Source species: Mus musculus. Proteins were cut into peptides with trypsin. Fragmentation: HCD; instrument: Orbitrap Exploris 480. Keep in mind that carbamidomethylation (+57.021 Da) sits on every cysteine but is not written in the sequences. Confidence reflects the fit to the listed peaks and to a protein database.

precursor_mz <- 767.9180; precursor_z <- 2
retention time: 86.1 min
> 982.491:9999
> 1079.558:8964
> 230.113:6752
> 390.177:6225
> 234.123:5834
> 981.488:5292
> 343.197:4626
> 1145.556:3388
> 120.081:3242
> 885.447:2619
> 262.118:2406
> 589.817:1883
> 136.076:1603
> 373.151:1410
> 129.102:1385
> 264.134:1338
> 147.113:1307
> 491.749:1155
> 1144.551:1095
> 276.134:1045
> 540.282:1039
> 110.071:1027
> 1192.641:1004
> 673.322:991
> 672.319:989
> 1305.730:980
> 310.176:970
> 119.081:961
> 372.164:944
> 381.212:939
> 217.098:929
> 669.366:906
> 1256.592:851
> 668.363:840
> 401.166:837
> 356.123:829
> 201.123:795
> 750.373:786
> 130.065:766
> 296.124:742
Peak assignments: y9 = 1079.558; y9++ = 540.282; y10 = 1192.641; y11 = 1305.730; b2 = 230.113; b3 = 343.197; immonium H = 110.071
Best match: TQLLPELQVSHNR (confidence 0.90)
Precursor mass error: -3.2 ppm; Bond coverage: 3 of 12; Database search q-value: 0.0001; Protein's organism: Mus musculus